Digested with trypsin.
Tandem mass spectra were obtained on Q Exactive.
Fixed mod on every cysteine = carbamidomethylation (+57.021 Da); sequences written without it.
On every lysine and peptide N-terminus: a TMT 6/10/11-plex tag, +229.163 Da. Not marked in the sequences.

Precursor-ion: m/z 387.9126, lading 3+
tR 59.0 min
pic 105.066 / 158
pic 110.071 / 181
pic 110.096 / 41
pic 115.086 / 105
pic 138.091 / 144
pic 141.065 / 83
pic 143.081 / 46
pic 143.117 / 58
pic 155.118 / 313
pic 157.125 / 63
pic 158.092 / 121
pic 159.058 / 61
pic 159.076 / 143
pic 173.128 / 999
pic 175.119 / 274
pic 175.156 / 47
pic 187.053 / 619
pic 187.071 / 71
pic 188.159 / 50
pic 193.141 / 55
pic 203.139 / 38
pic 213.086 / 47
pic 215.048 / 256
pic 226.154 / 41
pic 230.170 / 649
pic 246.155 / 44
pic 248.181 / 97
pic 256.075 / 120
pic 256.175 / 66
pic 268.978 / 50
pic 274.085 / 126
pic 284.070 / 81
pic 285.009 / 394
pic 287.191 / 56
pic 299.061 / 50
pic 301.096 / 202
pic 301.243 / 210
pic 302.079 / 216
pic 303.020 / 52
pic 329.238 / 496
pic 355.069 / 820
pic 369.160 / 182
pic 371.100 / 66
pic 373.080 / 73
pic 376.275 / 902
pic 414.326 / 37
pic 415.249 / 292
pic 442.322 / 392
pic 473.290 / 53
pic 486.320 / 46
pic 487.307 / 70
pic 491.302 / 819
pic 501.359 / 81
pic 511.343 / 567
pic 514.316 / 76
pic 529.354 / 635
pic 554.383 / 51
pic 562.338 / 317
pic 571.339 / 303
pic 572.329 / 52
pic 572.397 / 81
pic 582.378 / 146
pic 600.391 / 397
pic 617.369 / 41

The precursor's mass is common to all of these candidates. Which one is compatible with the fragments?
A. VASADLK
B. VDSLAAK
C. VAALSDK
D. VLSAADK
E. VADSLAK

D, peptide VLSAADK. Matched b and y ion counts: 3 for A, 2 for B, 4 for C, 8 for D and 2 for E.

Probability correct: 0.99
Peaks accounted for:
intact tag: 230.170
y2++: 246.155
a1: 301.243
b1: 329.238
y1: 376.275
a2: 414.326
b2: 442.322
y2-H2O: 473.290
y2: 491.302
a3: 501.359
b3-H2O: 511.343
b3: 529.354
y3: 562.338
a4: 572.397
b4-H2O: 582.378
b4: 600.391